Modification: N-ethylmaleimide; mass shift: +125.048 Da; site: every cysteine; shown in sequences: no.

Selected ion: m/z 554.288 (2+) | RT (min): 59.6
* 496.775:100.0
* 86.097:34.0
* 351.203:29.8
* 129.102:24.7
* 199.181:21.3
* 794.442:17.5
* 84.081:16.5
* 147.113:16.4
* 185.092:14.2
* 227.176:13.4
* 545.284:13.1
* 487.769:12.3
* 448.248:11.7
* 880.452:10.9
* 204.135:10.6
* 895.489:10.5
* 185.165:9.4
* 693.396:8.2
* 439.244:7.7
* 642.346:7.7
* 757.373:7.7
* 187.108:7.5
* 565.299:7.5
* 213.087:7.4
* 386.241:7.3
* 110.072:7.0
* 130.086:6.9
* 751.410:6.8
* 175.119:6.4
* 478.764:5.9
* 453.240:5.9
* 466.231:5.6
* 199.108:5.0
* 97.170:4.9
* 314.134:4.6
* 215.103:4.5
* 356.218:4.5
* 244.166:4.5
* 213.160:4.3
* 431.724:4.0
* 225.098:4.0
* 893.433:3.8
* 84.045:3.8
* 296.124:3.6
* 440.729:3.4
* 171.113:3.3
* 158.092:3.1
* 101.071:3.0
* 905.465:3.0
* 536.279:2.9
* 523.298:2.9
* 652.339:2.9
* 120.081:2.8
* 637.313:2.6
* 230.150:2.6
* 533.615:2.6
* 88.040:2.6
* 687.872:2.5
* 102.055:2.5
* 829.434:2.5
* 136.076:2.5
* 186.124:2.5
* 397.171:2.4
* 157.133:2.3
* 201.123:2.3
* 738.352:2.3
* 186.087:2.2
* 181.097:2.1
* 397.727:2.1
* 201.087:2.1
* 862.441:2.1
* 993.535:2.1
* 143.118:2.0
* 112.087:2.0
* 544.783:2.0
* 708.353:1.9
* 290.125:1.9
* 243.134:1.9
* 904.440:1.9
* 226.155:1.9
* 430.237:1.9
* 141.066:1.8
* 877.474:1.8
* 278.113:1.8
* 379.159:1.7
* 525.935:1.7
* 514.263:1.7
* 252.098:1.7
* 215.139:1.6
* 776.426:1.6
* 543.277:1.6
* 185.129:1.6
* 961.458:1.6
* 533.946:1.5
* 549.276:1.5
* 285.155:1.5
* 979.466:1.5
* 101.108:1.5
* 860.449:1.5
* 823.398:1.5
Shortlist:
- DPTTKVDFGK (prob. 99%)
Monoisotopic mass: 1106.5608 Da
Matched intensity: 61%
Backbone bonds with an ion: 9 of 9
Observed mass: 1106.561 Da
Fragment matches: 147.113 (y1), 204.135 (y2), 351.203 (y3), 466.231 (y4), 565.299 (y5), 693.396 (y6), 794.442 (y7), 397.727 (y7^2+), 895.489 (y8), 448.248 (y8^2+), 496.775 (y9^2+), 213.087 (b2), 314.134 (b3), 543.277 (b5), 642.346 (b6), 757.373 (b7), 904.440 (b8), 961.458 (b9), 129.102 (y1-H2O), 130.086 (y1-NH3), 186.124 (y2-H2O), 187.108 (y2-NH3), 776.426 (y7-H2O), 877.474 (y8-H2O), 439.244 (y8-H2O^2+), 487.769 (y9-H2O^2+), 296.124 (b3-H2O), 397.171 (b4-H2O), 88.040 (a1), 185.092 (a2), 545.284 (precursor-H2O^2+), 171.113 (int. PT-CO), 181.097 (int. PT-H2O), 199.108 (int. PT), 215.103 (int. VD), 230.150 (int. TK), 84.081 (Imm-K-NH3), 101.108 (Imm-K), 120.081 (Imm-F)

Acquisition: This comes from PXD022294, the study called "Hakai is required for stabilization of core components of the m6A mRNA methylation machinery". Sample origin: Drosophila melanogaster. Protein cleavage by trypsin. MS/MS on Q Exactive Plus, fragmentation by HCD.